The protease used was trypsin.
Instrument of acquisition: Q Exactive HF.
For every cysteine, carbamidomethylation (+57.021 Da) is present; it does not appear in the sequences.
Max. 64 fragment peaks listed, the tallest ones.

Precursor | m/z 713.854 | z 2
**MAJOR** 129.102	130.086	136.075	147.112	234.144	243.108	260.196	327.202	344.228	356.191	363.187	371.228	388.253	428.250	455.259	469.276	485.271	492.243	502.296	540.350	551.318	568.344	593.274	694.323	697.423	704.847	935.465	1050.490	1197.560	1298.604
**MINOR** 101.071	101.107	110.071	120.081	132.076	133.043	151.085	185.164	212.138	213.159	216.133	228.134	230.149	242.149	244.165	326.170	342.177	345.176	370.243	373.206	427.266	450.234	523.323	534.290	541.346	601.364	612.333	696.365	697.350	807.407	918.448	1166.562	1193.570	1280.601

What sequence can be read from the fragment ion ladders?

The 2+ precursor at m/z 713.854 corresponds to a neutral mass of 1425.693 Da.

Beginning at water plus a proton (19.018), read the y ions from the C-terminus:
y1 147.112: +128.094 = K
y2 234.144: +87.032 = S
y3 363.187: +129.043 = E
y5 593.274: +230.087 = a gap that fits E + T (order open)
y6 694.323: +101.049 = T
y7 807.407: +113.084 = L/I
y8 935.465: +128.058 = Q
y9 1050.490: +115.025 = D
y10 1197.560: +147.070 = F
y11 1298.604: +101.044 = T
Gap from the last y ion to MH+: 128.10 = K

The b ladder begins at 1.007 (a proton) and is read from the N-terminus:
b2 230.149: +229.142 = a gap that fits K + T (order open)
b4 492.243: +262.094 = a gap that fits D + F, or M + M (order open)
b ion 1193.570: +701.327 = a gap that this step does not resolve
b ion 1280.601: +87.031 = S
Last b -> MH+ - H2O (whole peptide): 128.09 = K

So far the sequence reads KTFDQLT[gap 230.087]ESK, with masses in place of the unread parts. I and L are not distinguished.

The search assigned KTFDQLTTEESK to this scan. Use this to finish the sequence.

230.087 Da is TE, whose residues add up to 230.090.
Its calculated mass is 1425.699 Da, and the precursor gives 1425.693.

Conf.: 99%
Ions assigned:
m/z 101.071: imm Q
m/z 101.107: a1
m/z 120.081: imm F
m/z 129.102: y1-H2O
m/z 130.086: y1-NH3
m/z 147.112: y1
m/z 212.138: b2-H2O
m/z 216.133: y2-H2O
m/z 230.149: b2
m/z 234.144: y2
m/z 345.176: y3-H2O
m/z 363.187: y3
m/z 492.243: b4
m/z 593.274: y5
m/z 694.323: y6
m/z 704.847: parent-H2O(2+)
m/z 807.407: y7
m/z 918.448: b8-NH3
m/z 935.465: y8
m/z 1050.490: y9
m/z 1193.570: b10
m/z 1197.560: y10
m/z 1280.601: b11
m/z 1298.604: y11